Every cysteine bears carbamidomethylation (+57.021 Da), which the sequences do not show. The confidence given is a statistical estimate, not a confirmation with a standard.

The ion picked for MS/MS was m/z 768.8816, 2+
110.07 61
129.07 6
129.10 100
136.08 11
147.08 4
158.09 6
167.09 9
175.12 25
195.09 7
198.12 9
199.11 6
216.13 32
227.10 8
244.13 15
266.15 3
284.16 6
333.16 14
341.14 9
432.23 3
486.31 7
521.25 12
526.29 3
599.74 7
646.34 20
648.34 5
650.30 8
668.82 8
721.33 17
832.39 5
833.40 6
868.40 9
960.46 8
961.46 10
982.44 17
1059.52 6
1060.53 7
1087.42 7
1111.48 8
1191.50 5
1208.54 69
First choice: LSKPENFAEMQSR
Chance of being right: 99%
PTMs: none
Formula: C65H105N19O22S
Bond coverage: 9 of 12
Protein's organism: Neurospora crassa
Stretches of unproven order: L1-S2, M10-S12
Peak identities: 158.09 is y1-NH3; 175.12 is y1; 333.16 is internal NFA; 341.14 is internal PEN; 521.25 is y4; 650.30 is y5; 668.82 is y11++; 721.33 is y6; 868.40 is y7; 982.44 is y8; 1111.48 is y9; 1191.50 is y10-NH3; 1208.54 is y10

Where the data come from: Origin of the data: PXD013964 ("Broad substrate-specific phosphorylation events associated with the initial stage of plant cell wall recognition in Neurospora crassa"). The sample originates from Neurospora crassa. The study asks how Neurospora crassa changes protein phosphorylation in the first minutes after sensing plant cell wall-related sugars. Sucrose-grown wild-type mycelium was starved briefly, then shifted for 2 min to D-galacturonic acid plus L-rhamnose, D-glucose, D-xylose, cellobiose or glucomannodextrins, or kept for 1 h without carbon, with 4 biological replicates. Global proteome and IMAC-enriched phosphoproteome were measured label-free. Enzymatic digestion was performed using trypsin. MS instrument: Q Exactive.